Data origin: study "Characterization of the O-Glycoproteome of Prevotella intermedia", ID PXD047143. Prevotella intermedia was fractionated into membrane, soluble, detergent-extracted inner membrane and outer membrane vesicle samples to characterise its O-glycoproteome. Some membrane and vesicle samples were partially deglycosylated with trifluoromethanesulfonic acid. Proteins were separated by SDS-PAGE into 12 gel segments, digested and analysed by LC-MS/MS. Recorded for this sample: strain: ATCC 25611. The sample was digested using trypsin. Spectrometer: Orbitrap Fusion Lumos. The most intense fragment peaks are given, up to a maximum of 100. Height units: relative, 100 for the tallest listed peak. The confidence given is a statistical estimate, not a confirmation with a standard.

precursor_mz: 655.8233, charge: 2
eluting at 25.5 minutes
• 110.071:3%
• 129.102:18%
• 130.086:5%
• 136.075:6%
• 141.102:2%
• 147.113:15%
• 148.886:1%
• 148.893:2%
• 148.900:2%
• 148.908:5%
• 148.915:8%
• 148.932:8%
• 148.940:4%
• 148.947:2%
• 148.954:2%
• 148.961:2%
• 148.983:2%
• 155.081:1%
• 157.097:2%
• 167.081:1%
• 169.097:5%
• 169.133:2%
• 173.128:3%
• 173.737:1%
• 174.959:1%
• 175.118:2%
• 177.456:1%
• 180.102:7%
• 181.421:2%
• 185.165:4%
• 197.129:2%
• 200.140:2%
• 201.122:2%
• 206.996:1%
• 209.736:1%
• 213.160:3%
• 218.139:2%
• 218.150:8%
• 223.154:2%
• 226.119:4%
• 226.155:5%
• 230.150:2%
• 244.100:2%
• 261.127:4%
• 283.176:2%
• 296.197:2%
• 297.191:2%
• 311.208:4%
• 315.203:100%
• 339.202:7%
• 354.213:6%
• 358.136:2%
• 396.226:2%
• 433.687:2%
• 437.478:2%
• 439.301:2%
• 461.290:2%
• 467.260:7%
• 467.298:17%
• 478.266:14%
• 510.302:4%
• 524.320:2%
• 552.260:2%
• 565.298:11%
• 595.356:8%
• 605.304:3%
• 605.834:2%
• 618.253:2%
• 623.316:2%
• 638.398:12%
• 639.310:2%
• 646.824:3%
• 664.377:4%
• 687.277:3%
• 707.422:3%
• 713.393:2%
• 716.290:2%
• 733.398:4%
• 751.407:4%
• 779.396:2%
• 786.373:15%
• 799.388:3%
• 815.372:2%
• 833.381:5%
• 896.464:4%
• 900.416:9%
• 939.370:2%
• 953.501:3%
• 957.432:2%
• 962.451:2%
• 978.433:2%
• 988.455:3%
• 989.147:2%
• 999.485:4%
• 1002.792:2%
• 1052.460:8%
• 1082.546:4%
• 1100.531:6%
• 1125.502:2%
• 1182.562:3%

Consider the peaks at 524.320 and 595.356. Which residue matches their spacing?
Gap: 71.036 | Match: alanine (A) | Residue mass: 71.037

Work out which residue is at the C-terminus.
Lysine, i.e. K.

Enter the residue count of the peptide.
The peptide has 13 residues.

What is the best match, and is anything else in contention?
KPGAIGAC[Trioxidation]SYPAK [0.90]

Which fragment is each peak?
y1-H2O: 129.10
y1-NH3: 130.09
imm. Y: 136.08
int(PA-CO): 141.10
y1: 147.11
int(PG): 155.08
int(PA): 169.10
y2-H2O: 200.14
y2-NH3: 201.12
y2: 218.15
int(PGA): 226.12
b2: 226.16
b3: 283.18
y3-H2O: 297.19
y3: 315.20
int(PGAI): 339.20
b4: 354.21
int(PGAIG): 396.23
a5: 439.30
int(PGAIGA): 467.26
b5: 467.30
y4: 478.27
b6: 524.32
y5: 565.30
b7: 595.36
p-H2O++: 646.82
y6: 716.29
b9-H2O: 815.37
b9: 833.38
y9: 957.43
b10-H2O: 978.43

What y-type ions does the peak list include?
y1, y2, y3, y4, y5, y6 and y9.